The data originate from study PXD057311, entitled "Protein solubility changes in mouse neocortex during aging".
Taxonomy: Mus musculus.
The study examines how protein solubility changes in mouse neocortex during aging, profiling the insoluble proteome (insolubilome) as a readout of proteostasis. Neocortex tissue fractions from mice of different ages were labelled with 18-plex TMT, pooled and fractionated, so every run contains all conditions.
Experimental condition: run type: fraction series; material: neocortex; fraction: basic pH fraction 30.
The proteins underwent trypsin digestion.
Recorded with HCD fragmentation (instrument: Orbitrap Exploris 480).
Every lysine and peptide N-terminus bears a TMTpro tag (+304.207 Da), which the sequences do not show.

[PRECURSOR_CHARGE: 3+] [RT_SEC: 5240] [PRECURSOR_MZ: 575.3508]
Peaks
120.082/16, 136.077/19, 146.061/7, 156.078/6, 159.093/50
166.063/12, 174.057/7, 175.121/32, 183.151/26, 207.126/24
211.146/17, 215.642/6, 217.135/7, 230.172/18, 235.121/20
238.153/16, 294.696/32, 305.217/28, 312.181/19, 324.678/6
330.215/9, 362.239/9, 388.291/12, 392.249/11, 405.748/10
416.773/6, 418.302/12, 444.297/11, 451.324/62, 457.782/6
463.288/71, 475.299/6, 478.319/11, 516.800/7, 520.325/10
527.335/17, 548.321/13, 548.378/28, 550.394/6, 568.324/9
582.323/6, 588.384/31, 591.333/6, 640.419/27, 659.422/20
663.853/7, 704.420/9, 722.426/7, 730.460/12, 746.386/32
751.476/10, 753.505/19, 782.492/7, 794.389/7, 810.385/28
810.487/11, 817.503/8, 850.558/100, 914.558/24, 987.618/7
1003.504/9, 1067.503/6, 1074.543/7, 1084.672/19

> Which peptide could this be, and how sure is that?
SAIPHPLIM[+15.9949]GVIR (very high)

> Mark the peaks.
175.121 = y1, 444.297 = y4, 591.333 = y5, 704.420 = y6, 817.503 = y7, 914.558 = y8, 457.782 = y8²⁺, 392.249 = b1, 463.288 = b2, 810.487 = b5, 405.748 = b5²⁺, 527.335 = y5-CH4SO, 640.419 = y6-CH4SO, 753.505 = y7-CH4SO, 850.558 = y8-CH4SO, 987.618 = y9-CH4SO, 1084.672 = y10-CH4SO, 548.378 = a3, 782.492 = a5, 305.217 = tag ion
Likely co-fragmented peptide: GWM[+15.9949]DWAAHK [z=3] - 451.324 = y1, 548.321 = b2, 588.384 = y2, 659.422 = y3, 730.460 = y4, 810.385 = b4, 1067.503 = b6